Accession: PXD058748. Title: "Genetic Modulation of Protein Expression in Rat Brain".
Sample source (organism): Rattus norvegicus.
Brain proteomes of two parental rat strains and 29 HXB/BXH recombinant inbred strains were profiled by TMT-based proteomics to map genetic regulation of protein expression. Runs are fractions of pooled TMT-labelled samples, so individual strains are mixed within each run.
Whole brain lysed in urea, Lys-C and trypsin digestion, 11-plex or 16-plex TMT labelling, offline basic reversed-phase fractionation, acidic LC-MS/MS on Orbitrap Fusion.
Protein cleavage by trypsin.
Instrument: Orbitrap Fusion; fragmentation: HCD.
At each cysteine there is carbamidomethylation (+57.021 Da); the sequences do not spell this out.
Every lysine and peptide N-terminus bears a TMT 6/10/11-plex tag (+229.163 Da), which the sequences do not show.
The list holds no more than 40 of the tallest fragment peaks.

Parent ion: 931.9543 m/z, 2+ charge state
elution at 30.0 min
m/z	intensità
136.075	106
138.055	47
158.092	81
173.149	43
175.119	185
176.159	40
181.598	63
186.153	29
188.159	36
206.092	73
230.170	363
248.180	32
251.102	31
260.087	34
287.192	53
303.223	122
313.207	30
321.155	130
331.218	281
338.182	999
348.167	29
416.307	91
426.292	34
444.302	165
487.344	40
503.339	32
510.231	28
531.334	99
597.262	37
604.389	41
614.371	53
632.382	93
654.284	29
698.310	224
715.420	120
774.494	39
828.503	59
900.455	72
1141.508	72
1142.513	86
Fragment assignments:
136.075 immonium Y
158.092 y(1)-NH3
175.119 y(1)
230.170 whole tag
260.087 int(SGD)
303.223 a(1)
321.155 y(2)-NH3
331.218 b(1)
338.182 y(2)
416.307 a(2)
426.292 b(2)-H2O
444.302 b(2)
503.339 a(3)
510.231 y(4)
531.334 b(3)
597.262 y(5)
604.389 a(4)
614.371 b(4)-H2O
632.382 b(4)
698.310 y(6)
715.420 b(5)-CH4SO
828.503 b(6)-CH4SO
Candidate peptides:
  TLSTM[Oxidation]IASDTSGDYR (prob. 99%)
Mods: oxidation on M5 | Calculated monoisotopic mass: 1861.8930 Da | Precursor error: +0.5 ppm | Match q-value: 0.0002 | Taxon: Rattus norvegicus | Neutral mass: 1861.894 Da